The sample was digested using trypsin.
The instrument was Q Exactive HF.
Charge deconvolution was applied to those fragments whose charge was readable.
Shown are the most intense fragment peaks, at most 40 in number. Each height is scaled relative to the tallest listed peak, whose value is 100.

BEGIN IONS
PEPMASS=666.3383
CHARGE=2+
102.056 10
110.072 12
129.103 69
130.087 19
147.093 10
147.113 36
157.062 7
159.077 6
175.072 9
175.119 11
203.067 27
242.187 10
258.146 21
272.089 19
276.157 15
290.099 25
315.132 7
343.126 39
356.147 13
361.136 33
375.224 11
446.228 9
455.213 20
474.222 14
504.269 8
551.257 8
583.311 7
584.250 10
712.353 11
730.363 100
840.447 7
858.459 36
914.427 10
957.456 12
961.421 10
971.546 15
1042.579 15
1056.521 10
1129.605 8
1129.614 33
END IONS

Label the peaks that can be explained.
{"147.113": "y1 +K", "276.157": "y2 +E", "375.224": "y3 +V", "504.269": "y4 +E", "730.363": "y6 +PE", "858.459": "y7 +K", "971.546": "y8 +L", "1042.579": "y9 +A", "1129.614": "y10 +S", "203.067": "b2 +SD", "290.099": "b3 +S", "361.136": "b4 +A", "474.222": "b5 +L", "957.456": "b9", "1056.521": "b10 +V", "129.103": "y1-H2O", "130.087": "y1-NH3", "258.146": "y2-H2O", "712.353": "y6-H2O", "840.447": "y7-H2O", "272.089": "b3-H2O", "343.126": "b4-H2O", "175.072": "a2", "446.228": "a5", "159.077": "int(SA)", "242.187": "int(LK)", "356.147": "int(PEE)", "455.213": "int(PEEV)", "102.056": "immonium E"}

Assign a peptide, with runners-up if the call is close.
SDSALKPEEVEK - confident

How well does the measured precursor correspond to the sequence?
The mass error is +0.3 ppm, as the calculated m/z is 666.3381.

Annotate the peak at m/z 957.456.
Assignment for m/z 957.456: b9, i.e. the first 9 residues (SDSALKPEE), charge 1+.

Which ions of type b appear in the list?
b2, b3, b4, b5, b9 and b10.

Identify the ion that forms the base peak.
The peak at m/z 730.363 is assigned to y6, which represents the last 6 residues (PEEVEK), charge 1+.